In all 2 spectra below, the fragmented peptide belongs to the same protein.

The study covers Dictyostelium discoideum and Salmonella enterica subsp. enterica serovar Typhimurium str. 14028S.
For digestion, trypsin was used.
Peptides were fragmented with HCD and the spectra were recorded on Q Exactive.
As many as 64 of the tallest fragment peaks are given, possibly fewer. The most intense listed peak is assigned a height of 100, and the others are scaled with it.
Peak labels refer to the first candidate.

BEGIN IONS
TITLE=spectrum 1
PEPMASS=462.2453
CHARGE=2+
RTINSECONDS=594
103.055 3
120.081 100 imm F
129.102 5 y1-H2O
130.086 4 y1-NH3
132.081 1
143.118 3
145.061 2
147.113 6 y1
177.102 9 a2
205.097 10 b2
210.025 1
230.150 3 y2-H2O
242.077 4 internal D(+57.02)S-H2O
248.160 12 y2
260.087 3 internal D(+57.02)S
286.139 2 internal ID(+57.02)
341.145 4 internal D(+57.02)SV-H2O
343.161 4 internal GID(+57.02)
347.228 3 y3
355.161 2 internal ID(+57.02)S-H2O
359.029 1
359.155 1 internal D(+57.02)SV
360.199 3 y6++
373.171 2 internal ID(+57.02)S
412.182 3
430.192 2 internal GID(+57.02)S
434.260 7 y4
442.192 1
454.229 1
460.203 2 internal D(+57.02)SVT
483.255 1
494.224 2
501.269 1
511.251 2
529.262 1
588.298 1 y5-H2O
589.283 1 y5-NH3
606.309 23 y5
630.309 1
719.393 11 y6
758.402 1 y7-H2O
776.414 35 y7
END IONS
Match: FGID(+57.02)SVTK (fairly high)

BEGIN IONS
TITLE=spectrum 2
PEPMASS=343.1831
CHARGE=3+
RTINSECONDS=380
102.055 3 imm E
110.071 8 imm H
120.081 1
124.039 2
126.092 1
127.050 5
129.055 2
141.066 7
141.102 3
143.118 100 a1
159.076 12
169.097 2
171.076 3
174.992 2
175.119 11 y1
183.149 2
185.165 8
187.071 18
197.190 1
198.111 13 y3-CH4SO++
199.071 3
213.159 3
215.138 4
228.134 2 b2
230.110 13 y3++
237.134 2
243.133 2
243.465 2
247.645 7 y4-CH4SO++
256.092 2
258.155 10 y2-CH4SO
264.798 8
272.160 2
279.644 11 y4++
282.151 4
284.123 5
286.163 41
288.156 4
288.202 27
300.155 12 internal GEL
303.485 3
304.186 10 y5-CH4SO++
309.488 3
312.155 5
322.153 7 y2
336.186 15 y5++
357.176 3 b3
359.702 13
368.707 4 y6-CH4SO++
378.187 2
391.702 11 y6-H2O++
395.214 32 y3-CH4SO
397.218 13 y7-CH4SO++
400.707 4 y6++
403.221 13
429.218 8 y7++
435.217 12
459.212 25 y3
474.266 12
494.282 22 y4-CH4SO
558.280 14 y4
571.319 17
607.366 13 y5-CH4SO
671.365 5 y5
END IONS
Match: (+57.02)-LGELVHM(+15.99)R (fairly high)

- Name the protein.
  Large ribosomal subunit protein eL8 (rpl7a, Q54ZD1, Dictyostelium discoideum).

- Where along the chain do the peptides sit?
  FGIDSVTK (157-164), LGELVHMR (209-216).

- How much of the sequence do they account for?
  16 of 285 residues (6%).